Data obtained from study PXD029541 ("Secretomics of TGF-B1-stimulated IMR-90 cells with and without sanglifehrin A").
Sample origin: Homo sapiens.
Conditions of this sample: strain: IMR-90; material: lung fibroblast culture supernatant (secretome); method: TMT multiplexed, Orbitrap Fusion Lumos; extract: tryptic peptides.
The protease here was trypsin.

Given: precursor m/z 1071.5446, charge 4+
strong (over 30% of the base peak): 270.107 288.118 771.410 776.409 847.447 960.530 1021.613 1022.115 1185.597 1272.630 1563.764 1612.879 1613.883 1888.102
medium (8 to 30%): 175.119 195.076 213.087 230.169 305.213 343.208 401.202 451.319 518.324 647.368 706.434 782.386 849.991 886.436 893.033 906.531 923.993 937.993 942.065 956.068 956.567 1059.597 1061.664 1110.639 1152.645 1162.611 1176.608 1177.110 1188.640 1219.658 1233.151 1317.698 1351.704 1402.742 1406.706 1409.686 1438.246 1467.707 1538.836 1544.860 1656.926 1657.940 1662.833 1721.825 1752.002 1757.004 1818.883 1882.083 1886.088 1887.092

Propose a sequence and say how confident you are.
{"(+304.21)-GGVEEALVENSVETRPPPWLPASPGHSLWDSNNIPAR": "99%"}

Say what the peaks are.
175.119 = y1, 305.213 = tag ion, 343.208 = y3, 518.324 = b3, 647.368 = b4, 771.410 = y7, 776.409 = b5, 782.386 = y14++, 847.447 = b6, 886.436 = y8, 937.993 = b15++, 960.530 = b7, 1059.597 = b8, 1176.608 = b19++, 1177.110 = b19++ 13C, 1185.597 = y10, 1188.640 = b9, 1233.151 = b20++, 1272.630 = y11, 1351.704 = b23-H2O++, 1409.686 = y12, 1563.764 = y14, 1721.825 = y16, 1818.883 = y17

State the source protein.
Latent-transforming growth factor beta-binding protein 2 (LTBP2, Q14767), residues 496 to 532.

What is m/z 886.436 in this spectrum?
m/z 886.436, ion y8, the last 8 residues (DSNNIPAR), charge 1+.

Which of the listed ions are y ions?
y1, y3, y7, y8, y10, y11, y12, y14, y16 and y17.

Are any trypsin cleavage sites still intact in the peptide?
No missed sites.